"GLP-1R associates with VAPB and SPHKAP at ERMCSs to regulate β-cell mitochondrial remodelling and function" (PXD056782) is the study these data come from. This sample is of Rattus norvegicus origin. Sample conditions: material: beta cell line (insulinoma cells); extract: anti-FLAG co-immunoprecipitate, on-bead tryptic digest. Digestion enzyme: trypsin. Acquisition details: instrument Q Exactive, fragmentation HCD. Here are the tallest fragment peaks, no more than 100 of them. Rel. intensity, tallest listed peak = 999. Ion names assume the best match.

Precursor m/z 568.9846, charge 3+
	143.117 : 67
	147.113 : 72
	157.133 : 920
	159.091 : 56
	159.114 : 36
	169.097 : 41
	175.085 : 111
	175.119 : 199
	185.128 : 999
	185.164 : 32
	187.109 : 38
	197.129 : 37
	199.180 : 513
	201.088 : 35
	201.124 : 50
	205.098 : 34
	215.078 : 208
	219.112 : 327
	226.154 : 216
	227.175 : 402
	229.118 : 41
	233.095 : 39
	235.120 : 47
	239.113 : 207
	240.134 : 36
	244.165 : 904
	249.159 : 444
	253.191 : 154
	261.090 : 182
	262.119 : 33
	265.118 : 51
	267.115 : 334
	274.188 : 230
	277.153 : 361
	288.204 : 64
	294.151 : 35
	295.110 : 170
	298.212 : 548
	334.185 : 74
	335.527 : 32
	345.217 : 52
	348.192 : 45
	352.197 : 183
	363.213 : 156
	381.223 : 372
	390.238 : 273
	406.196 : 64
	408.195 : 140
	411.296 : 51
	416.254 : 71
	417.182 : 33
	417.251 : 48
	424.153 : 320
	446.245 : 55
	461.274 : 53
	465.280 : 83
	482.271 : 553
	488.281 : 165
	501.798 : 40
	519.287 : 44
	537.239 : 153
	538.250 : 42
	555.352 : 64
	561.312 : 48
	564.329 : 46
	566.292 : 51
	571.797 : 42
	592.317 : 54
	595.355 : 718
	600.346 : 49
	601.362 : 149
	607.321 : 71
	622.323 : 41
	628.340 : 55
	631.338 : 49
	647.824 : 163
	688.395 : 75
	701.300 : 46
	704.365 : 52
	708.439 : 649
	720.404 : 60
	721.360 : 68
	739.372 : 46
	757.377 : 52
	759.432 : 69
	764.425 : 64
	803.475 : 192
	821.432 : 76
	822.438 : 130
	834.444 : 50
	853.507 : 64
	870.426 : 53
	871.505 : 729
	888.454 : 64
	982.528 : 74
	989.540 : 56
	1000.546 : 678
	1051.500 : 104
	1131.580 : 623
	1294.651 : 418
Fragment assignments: 147.11: y1, 244.17: y2, 381.22: y3, 482.27: y4, 595.36: y5, 708.44: y6, 871.51: y7, 1000.55: y8, 1131.58: y9, 566.29: y9^2, 1294.65: y10, 647.82: y10^2, 704.37: y11^2, 185.13: b2, 298.21: b3, 411.30: b4, 834.44: b7, 226.15: y2-H2O, 363.21: y3-H2O, 982.53: y8-H2O, 157.13: a2, 199.18: int. LL-CO, 227.18: int. LL, 233.10: int. ME-CO, 235.12: int. HP, 239.11: int. TH, 249.16: int. LY-CO, 261.09: int. ME, 267.12: int. YM-CO, 277.15: int. LY, 295.11: int. YM, 334.19: int. LTH-H2O, 352.20: int. LTH, 390.24: int. LLY, 406.20: int. EYL, 408.20: int. LYM, 424.15: int. YME, 461.27: int. ALLY, 465.28: int. LLTH, 537.24: int. LYME
Match: LALLYMEYLLTHPK, near certain
Mods: none; Elemental formula: C82H129N17O20S; Monoisotopic mass: 1703.9321 Da; Intensity explained: 75%; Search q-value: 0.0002; Stretches of unproven order: L1-A2